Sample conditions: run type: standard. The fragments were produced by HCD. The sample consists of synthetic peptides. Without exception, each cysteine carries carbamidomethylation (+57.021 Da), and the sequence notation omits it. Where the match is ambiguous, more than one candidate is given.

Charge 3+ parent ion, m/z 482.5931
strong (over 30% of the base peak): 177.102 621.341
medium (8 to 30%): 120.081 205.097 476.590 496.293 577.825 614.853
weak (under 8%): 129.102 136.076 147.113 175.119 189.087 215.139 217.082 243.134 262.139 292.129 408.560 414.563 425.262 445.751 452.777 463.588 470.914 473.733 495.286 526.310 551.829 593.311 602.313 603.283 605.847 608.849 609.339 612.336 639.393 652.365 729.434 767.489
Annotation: 175.12 = y1 +R, 425.26 = y3 +IH, 526.31 = y4 +T, 639.39 = y5 +L, 767.49 = y6 +K, 452.78 = y7++ +H, 496.29 = y8++ +S, 577.83 = y9++ +Y, 621.34 = y10++ +S, 414.56 = y10+++, 463.59 = y11+++ +F, 205.10 = b2 +GF, 292.13 = b3 +S, 612.34 = y10-H2O++, 177.10 = a2, 476.59 = precursor-H2O+++, 215.14 = LT internal, 120.08 = immonium F, 136.08 = immonium Y
Peptide: GFSYSHKLTIHR (almost certain)
Modified residues: none; Calculated mass: 1444.7575 Da; Mass error: -0.0 ppm; Cleavages seen: 10 of 11; Neutral mass: 1444.757 Da; Stretches of unproven order: I10-H11